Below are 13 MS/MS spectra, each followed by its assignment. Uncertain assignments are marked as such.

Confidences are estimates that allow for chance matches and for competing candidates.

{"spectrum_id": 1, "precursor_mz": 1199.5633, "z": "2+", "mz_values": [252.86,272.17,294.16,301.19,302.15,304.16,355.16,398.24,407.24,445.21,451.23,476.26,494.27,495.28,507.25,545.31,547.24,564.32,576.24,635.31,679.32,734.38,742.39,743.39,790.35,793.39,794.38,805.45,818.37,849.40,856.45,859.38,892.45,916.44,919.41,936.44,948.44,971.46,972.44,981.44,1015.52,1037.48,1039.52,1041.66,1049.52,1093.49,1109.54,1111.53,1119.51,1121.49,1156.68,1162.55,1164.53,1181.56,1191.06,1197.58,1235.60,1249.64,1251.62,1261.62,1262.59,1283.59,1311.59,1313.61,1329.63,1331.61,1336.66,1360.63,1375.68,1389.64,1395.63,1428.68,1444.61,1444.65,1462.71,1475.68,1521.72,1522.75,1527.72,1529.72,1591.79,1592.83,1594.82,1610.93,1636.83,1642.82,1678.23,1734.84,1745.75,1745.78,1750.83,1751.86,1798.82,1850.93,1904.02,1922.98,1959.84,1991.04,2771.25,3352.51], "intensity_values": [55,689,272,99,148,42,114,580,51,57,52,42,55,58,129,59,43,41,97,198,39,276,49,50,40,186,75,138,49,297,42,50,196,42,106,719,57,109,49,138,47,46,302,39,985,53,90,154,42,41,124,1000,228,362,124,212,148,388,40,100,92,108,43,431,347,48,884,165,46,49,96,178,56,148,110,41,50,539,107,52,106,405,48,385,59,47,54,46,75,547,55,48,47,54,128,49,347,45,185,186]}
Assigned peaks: 301.19 (y3), 398.24 (y4), 545.31 (y5), 1162.55 (y10), 1261.62 (y11), 445.21 (b4-H2O), 576.24 (b5-H2O), 790.35 (b7-H2O), 1119.51 (b10-H2O), 1191.06 (precursor-NH3++)
Hits:
  Q(deam)LGYMDVESLVPC(cam)C(cam)SIFPPGK (40%)
  QLGYMDVESLVPC(cam)C(cam)SIFPPGK selected as M+1 (15%)
Precursor neutral mass: 2397.112 Da

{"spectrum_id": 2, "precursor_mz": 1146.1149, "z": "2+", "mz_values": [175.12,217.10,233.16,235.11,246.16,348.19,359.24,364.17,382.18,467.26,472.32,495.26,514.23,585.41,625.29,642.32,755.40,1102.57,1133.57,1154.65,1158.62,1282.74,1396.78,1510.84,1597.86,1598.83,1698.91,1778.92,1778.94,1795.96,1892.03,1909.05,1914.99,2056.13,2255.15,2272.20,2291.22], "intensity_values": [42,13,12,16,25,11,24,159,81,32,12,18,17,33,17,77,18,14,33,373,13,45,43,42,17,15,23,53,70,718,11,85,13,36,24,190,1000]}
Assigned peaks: 175.12 (y1), 246.16 (y2), 359.24 (y3), 472.32 (y4), 585.41 (y5), 1154.65 (y10), 1282.74 (y11), 1396.78 (y12), 1510.84 (y13), 1597.86 (y14), 1698.91 (y15), 1795.96 (y16), 1909.05 (y17), 2056.13 (y18), 235.11 (b2), 382.18 (b3), 495.26 (b4), 1778.94 (y16-NH3), 1892.03 (y17-NH3), 217.10 (b2-H2O), 364.17 (b3-H2O), 467.26 (a4), 348.19 (internal SFL), 514.23 (internal PTSNN), 642.32 (internal PTSNNK)
Hits:
  FSFLPTSNNKPSQQELLLAR selected as M+1 (99%)
Elemental formula: C103H164N28O31
Precursor neutral mass: 2290.215 Da (M+1 peak)

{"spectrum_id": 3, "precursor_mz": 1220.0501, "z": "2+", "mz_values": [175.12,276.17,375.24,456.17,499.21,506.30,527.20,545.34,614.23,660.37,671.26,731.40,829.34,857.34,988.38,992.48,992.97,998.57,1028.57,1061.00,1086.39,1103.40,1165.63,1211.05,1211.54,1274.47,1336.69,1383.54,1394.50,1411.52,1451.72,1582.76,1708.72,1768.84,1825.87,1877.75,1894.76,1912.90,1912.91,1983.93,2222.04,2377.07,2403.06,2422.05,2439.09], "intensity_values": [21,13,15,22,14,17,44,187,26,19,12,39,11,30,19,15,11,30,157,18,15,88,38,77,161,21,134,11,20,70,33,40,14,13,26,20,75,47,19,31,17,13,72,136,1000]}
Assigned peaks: 175.12 (y1), 276.17 (y2), 375.24 (y3), 545.34 (y5), 660.37 (y6), 731.40 (y7), 1028.57 (y10), 1165.63 (y11), 1336.69 (y13), 1451.72 (y14), 1582.76 (y15), 1768.84 (y16), 1825.87 (y17), 1912.90 (y18), 1983.93 (y19), 1061.00 (y20++), 2222.04 (y21), 456.17 (b4), 527.20 (b5), 614.23 (b6), 671.26 (b7), 857.34 (b8), 988.38 (b9), 1103.40 (b10), 1274.47 (b12), 1411.52 (b13), 1894.76 (b18), 1394.50 (b13-NH3), 1877.75 (b18-NH3), 499.21 (a5), 829.34 (a8), 1383.54 (a13), 1211.05 (precursor-H2O++), 1211.54 (precursor-NH3++), 2439.09 (precursor)
Hits:
  C(cam)GTHASGWMDGNHPTVADGIVTR (75%)
Precursor neutral mass: 2438.086 Da

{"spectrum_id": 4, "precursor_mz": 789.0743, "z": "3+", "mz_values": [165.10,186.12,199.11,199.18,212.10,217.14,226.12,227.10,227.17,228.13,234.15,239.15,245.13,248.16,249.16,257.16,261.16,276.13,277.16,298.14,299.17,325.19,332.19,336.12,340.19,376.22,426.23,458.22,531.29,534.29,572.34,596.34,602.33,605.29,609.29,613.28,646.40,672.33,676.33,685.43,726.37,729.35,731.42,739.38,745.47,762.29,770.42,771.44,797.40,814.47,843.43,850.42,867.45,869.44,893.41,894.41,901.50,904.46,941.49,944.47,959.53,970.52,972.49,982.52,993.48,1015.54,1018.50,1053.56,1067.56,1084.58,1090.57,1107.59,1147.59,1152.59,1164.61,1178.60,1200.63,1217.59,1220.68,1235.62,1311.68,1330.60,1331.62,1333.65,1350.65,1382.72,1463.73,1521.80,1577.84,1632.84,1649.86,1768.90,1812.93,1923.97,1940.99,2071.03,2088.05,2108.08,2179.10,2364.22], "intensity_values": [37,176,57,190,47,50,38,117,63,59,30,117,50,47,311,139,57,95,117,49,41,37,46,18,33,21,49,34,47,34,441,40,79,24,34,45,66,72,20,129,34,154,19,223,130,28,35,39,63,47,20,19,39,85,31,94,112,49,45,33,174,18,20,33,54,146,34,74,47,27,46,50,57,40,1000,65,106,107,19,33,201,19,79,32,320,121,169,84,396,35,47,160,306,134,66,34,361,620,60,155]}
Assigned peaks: 261.16 (y2), 332.19 (y3), 531.29 (y5), 602.33 (y6), 739.38 (y7), 867.45 (y8), 1067.56 (y10), 534.29 (y10++), 1164.61 (y11), 1311.68 (y12), 1382.72 (y13), 1768.90 (y17), 941.49 (y18++), 2108.08 (y20), 2179.10 (y21), 186.12 (b2), 257.16 (b3), 596.34 (b6), 869.44 (b9), 982.52 (b10), 1053.56 (b11), 1200.63 (b12), 850.42 (y8-NH3), 1147.59 (y11-NH3), 239.15 (b3-H2O), 2364.22 (precursor), 298.14 (internal APE), 340.19 (internal PEI), 426.23 (internal KAPE), 613.28 (internal PEIGSE)
Hits:
  GKAPEIGSEIAFPSLQHAAQANK selected as M+1 (90%)
Elemental formula: C104H166N30O33
Precursor neutral mass: 2364.201 Da (M+1 peak)

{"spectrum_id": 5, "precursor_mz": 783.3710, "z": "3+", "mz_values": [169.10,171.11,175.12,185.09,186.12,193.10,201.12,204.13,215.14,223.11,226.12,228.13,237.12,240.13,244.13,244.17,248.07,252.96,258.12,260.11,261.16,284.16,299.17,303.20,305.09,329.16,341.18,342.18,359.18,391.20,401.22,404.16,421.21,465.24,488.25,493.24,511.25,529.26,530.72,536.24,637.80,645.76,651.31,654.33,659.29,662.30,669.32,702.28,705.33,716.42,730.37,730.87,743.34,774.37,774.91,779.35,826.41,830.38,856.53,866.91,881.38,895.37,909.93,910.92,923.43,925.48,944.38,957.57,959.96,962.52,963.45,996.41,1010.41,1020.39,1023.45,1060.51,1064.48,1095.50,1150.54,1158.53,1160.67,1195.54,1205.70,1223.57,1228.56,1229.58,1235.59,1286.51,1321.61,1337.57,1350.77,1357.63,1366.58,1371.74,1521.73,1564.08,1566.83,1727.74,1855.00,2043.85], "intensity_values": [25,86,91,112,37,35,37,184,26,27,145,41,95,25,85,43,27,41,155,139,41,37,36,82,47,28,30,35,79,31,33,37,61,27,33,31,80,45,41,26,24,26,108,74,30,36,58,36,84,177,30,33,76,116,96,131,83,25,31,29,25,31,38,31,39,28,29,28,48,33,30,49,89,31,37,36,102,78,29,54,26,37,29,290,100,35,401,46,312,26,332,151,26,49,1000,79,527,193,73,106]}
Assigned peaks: 204.13 (y2), 303.20 (y3), 826.41 (y7), 925.48 (y8), 1228.56 (y11), 909.93 (y16++), 529.26 (b5), 779.35 (b7), 186.12 (y2-H2O), 511.25 (b5-H2O), 1158.53 (b11-H2O)
Hits:
  EGDKVSYPDKGDMVSC(cam)LYVGK selected as M+1 (85%)
Elemental formula: C101H159N25O35S2
Precursor neutral mass: 2347.091 Da (M+1 peak)

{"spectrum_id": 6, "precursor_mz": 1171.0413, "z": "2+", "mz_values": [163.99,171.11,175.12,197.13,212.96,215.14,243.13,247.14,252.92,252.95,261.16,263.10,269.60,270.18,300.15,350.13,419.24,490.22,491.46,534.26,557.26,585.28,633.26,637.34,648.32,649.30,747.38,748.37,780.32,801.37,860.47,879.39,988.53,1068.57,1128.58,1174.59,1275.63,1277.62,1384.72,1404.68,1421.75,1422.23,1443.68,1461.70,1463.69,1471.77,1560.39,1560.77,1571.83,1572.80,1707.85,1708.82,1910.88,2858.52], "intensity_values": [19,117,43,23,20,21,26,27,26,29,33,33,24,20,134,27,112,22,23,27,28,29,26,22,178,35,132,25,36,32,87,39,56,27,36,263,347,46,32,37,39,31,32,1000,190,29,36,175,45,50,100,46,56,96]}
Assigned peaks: 175.12 (y1), 419.24 (y3), 534.26 (y4), 648.32 (y5), 747.38 (y6), 860.47 (y7), 988.53 (y8), 1174.59 (y10), 1275.63 (y11), 1404.68 (y12), 1461.70 (y13), 1560.77 (y14), 1707.85 (y15), 171.11 (b2), 300.15 (b3), 633.26 (b6), 780.32 (b7), 879.39 (b8), 1443.68 (y13-H2O), 215.14 (internal LE-CO), 243.13 (internal LE), 247.14 (internal FV), 263.10 (internal DF), 350.13 (internal SDF)
Hits:
  GLEMSDFVGETGEQLVNDMLR selected as M+1 (90%)
Elemental formula: C98H158N26O36S2
Precursor neutral mass: 2340.068 Da (M+1 peak)

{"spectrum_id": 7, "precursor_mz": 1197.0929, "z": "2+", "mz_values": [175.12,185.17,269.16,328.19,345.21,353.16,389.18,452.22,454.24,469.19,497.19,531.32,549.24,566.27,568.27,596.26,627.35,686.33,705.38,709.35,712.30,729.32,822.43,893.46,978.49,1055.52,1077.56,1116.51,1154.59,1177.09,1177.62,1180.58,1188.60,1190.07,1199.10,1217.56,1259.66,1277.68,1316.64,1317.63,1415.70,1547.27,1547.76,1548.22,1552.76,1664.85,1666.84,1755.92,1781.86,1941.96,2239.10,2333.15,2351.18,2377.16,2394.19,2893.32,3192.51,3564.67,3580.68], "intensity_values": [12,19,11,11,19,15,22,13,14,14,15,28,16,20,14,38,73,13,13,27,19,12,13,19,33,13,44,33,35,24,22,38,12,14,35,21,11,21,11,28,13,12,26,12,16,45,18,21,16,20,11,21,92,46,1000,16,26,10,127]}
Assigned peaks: 345.21 (y3), 627.35 (y6), 1664.85 (y15), 1941.96 (y17), 353.16 (b3), 452.22 (b4), 566.27 (b5), 729.32 (b6), 709.35 (b12++), 328.19 (y3-NH3), 549.24 (b5-NH3), 712.30 (b6-NH3)
Hits:
  (carb)-HTAVNYPLTDYVSYVPNAPTK (35%)
Precursor neutral mass: 2392.171 Da

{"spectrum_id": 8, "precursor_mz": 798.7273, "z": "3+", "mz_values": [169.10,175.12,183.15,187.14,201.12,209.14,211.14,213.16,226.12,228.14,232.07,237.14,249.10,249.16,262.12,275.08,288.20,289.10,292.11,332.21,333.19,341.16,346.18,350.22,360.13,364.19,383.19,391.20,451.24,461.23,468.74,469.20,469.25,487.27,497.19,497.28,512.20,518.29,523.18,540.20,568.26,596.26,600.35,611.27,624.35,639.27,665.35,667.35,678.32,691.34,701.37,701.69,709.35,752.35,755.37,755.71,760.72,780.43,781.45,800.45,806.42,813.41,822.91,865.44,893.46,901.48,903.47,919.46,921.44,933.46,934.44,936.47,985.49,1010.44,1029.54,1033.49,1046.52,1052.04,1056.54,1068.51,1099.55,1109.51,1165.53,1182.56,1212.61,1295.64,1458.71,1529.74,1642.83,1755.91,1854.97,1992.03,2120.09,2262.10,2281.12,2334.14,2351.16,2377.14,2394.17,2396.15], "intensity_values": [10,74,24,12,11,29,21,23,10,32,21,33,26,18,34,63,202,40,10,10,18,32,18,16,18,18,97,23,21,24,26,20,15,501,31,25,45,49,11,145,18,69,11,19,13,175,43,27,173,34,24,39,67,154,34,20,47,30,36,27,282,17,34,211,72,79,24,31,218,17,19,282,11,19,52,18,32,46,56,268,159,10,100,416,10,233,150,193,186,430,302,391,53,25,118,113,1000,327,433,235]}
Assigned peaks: 175.12 (y1), 288.20 (y2), 518.29 (y4), 678.32 (y5), 806.42 (y6), 921.44 (y7), 461.23 (y7++), 1068.51 (y8), 1182.56 (y9), 1295.64 (y10), 1458.71 (y11), 1529.74 (y12), 1642.83 (y13), 1755.91 (y14), 1854.97 (y15), 1992.03 (y16), 2120.09 (y17), 760.72 (y18+++), 275.08 (b2), 540.20 (b4), 639.27 (b5), 752.35 (b6), 865.44 (b7), 936.47 (b8), 468.74 (b8++), 1212.61 (b10), 1165.53 (y9-NH3), 813.41 (y13-NH3++), 1052.04 (y17-NH3++), 2262.10 (y18-H2O), 523.18 (b4-NH3), 512.20 (a4), 611.27 (a5), 2394.17 (precursor), 209.14 (internal HV-CO), 213.16 (internal VI), 228.14 (internal LN), 237.14 (internal HV), 262.12 (internal NF), 289.10 (internal C(cam)Q), 350.22 (internal HVI), 391.20 (internal YLN)
Hits:
  (carb)-AC(cam)QHVILAYLNFDKC(cam)TELR (65%)
Precursor neutral mass: 2393.160 Da

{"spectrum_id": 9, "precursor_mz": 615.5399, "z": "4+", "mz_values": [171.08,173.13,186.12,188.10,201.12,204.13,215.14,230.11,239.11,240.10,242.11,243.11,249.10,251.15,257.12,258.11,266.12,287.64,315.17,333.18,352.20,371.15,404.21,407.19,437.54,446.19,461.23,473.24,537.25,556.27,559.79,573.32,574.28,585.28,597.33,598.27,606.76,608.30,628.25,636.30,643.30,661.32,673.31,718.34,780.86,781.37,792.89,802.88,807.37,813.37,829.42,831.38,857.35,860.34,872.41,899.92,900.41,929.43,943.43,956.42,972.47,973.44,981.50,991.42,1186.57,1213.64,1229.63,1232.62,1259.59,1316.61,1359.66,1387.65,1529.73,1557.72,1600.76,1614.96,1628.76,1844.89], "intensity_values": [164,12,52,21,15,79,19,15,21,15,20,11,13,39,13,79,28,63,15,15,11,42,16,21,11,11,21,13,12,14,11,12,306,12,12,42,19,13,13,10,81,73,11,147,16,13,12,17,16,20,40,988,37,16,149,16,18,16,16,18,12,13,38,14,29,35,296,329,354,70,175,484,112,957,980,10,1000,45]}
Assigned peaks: 204.13 (y2), 333.18 (y3), 404.21 (y4), 461.23 (y5), 574.28 (y6), 287.64 (y6++), 661.32 (y7), 718.34 (y8), 831.38 (y9), 1259.59 (b12), 1316.61 (b13), 1387.65 (b14), 1557.72 (b16), 1628.76 (b17), 899.92 (b19++), 943.43 (b20++), 186.12 (y2-H2O), 315.17 (y3-H2O), 556.27 (y6-H2O), 643.30 (y7-H2O), 813.37 (y9-H2O), 407.19 (y9-H2O++), 1359.66 (a14), 1529.73 (a16), 1600.76 (a17), 171.08 (internal P(ox)G), 240.10 (internal P(ox)GS-H2O), 242.11 (internal GAP(ox)), 258.11 (internal P(ox)GS), 371.15 (internal P(ox)GSP(ox))
Hits:
  GMVGRP(ox)GRP(ox)GFDGAP(ox)GAP(ox)GSP(ox)GAEGK (25%)
  GM(ox)VGRP(ox)GRPGFDGAP(ox)GAP(ox)GSP(ox)GAEGK (5%)
  GM(ox)VGRPGRP(ox)GFDGAP(ox)GAP(ox)GSP(ox)GAEGK (5%)
Precursor neutral mass: 2458.130 Da

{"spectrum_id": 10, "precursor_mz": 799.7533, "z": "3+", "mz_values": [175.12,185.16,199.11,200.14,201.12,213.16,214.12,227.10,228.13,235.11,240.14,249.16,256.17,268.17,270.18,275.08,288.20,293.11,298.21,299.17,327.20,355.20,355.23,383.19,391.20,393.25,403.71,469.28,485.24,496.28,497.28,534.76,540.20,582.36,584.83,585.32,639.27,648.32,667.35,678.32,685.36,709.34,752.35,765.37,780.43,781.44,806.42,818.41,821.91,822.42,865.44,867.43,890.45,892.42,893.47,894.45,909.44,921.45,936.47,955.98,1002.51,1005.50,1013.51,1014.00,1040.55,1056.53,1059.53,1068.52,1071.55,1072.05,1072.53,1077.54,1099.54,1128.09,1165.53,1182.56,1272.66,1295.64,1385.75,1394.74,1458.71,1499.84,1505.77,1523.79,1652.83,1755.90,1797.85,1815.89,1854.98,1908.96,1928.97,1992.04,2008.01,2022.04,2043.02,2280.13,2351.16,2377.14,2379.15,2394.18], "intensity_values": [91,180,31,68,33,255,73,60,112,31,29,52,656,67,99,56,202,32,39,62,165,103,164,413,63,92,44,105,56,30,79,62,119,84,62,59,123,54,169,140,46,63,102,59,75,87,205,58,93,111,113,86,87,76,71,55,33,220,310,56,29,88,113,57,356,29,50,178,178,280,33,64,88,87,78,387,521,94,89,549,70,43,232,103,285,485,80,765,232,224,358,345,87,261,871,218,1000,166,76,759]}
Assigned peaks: 393.25 (y3), 1040.55 (y9), 584.83 (y10++), 1394.74 (y12), 1523.79 (y13), 1652.83 (y14), 1815.89 (y15), 1928.97 (y16), 2043.02 (y17), 1071.55 (y18++), 1128.09 (y19++), 256.17 (b2), 355.23 (b3), 469.28 (b4), 582.36 (b5), 1505.77 (y13-H2O), 818.41 (y14-NH3++), 955.98 (y16-H2O++), 299.17 (internal NAL), 327.20 (internal LVN), 355.20 (internal PEK), 391.20 (internal NLY), 1072.05 (y18++ M+1)
Hits:
  (carb)-VLVNLYEEPEKPHNALDFVK (85%)
Elemental formula: C110H169N27O33
Precursor neutral mass: 2396.238 Da

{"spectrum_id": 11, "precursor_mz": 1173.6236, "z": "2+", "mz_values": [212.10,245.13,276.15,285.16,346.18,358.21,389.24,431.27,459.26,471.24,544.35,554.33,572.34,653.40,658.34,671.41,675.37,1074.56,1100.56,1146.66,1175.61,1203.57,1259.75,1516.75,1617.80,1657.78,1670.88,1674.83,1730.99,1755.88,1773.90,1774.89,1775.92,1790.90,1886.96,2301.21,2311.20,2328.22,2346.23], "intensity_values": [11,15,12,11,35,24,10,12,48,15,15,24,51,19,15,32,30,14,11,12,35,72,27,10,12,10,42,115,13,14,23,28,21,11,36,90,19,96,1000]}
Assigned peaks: 276.15 (y2), 389.24 (y3), 675.37 (y6), 1516.75 (y13), 1617.80 (y14), 1674.83 (y15), 1773.90 (y16), 346.18 (b3), 459.26 (b4), 572.34 (b5), 671.41 (b6), 1670.88 (b15), 658.34 (y6-NH3), 1755.88 (y16-H2O), 554.33 (b5-H2O), 653.40 (b6-H2O), 431.27 (a4), 544.35 (a5), 358.21 (internal PFL), 1774.89 (y16 M+1)
Hits:
  TPFLLVGTQVDLRDDQGTIEK selected as M+1 (90%)
Elemental formula: C103H169N27O35
Precursor neutral mass: 2345.233 Da (M+1 peak)

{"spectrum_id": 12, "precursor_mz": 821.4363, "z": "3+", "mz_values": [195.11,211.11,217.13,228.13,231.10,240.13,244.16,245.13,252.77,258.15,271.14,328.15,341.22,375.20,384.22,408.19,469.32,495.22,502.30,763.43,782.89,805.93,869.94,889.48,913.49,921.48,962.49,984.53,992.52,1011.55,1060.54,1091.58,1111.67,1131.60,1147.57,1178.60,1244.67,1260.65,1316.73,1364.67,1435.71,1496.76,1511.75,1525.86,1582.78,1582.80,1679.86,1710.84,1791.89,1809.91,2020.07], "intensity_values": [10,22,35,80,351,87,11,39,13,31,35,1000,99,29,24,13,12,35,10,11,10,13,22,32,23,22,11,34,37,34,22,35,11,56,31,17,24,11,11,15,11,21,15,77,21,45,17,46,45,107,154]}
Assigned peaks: 231.10 (y2), 328.15 (y3), 228.13 (b2), 375.20 (b3), 1496.76 (b15), 869.94 (b17++), 1809.91 (b18), 211.11 (b2-NH3), 1791.89 (b18-H2O), 195.11 (internal PP), 240.13 (internal ASV-H2O), 258.15 (internal ASV), 271.14 (internal NGV), 384.22 (internal NGVL)
Hits:
  VQFADASVSNGVLHAIEAVLLPPD (90%)
Elemental formula: C111H176N28O35
Precursor neutral mass: 2461.287 Da
Specificity: one end was not made by the enzyme

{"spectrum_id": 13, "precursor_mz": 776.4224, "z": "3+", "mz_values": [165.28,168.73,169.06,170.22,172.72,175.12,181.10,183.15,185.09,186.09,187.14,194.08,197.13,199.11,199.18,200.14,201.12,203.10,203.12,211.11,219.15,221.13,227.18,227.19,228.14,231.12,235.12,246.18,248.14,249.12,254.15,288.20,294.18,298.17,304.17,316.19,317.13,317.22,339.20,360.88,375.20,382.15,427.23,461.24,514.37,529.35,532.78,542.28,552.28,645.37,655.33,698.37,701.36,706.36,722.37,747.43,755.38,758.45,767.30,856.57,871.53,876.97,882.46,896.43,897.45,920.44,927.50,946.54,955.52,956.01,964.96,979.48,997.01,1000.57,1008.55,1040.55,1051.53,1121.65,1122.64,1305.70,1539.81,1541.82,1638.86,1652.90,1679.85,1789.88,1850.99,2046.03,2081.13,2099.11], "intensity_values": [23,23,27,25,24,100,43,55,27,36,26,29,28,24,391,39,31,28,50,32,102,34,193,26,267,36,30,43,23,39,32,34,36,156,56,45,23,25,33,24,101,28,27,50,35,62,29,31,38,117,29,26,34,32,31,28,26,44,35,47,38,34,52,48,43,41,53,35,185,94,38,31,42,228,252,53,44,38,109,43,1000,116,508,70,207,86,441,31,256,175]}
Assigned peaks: 175.12 (y1), 288.20 (y2), 529.35 (y5), 856.57 (y8), 1305.70 (y12), 1539.81 (y14), 1652.90 (y15), 1850.99 (y17), 2099.11 (y19), 228.14 (b2), 375.20 (b3), 2081.13 (y19-H2O), 211.11 (b2-NH3), 200.14 (a2)
Hits:
  VQFTPTIPHC(cam)SMATLIGLAIR selected as M+1 (99%)
Elemental formula: C104H172N28O28S2
Precursor neutral mass: 2326.245 Da (M+1 peak)

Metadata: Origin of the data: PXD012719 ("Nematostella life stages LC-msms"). Species of origin: Nematostella vectensis. Digestion protease: trypsin. The mass spectrometer was Q Exactive. Where isotope peaks gave a fragment's charge, it was converted to its singly charged m/z.